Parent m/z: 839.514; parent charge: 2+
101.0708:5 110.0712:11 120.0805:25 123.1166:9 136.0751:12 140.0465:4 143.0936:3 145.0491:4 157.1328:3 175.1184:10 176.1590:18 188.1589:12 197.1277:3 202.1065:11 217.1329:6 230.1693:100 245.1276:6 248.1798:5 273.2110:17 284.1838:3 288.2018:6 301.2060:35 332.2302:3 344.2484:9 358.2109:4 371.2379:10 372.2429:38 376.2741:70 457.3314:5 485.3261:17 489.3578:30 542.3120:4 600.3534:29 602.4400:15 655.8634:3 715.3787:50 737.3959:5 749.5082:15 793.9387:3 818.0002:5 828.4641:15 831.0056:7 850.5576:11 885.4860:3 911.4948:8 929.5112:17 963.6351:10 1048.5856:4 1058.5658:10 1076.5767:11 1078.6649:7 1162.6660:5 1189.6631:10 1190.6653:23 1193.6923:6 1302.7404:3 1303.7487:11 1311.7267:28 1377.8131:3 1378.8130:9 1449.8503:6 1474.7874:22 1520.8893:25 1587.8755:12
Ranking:
1) [+229.1629]-AALDDLTFIIK[+229.1629] | 99%
Modifications: a TMT 6/10/11-plex tag on the N-terminus and a TMT 6/10/11-plex tag on K11 | Molecular formula: C73[13C]8H134N14[15N]2O21 | Share of listed intensity explained: 64% | Backbone bonds with an ion: 10 of 10 | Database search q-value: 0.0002 | Observed mass: 1677.013 Da
Assignments: 120.0805 immonium F, 230.1693 tag ion, 273.2110 a(1), 301.2060 b(1), 344.2484 a(2), 372.2429 b(2), 376.2741 y(1), 457.3314 a(3), 485.3261 b(3), 489.3578 y(2), 600.3534 b(4), 602.4400 y(3), 715.3787 b(5), 749.5082 y(4), 828.4641 b(6), 850.5576 y(5), 911.4948 b(7)-H2O, 929.5112 b(7), 963.6351 y(6), 1048.5856 a(8), 1058.5658 b(8)-H2O, 1076.5767 b(8), 1078.6649 y(7), 1189.6631 b(9), 1193.6923 y(8), 1302.7404 b(10), 1377.8131 y(10)

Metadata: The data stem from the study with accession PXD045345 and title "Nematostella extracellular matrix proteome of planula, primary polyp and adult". This one is from Nematostella vectensis. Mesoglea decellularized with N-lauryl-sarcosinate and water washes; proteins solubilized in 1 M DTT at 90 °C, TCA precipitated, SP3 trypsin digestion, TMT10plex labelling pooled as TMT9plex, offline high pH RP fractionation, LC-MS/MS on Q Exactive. The proteins were cleaved with trypsin. Spectrometer: Q Exactive.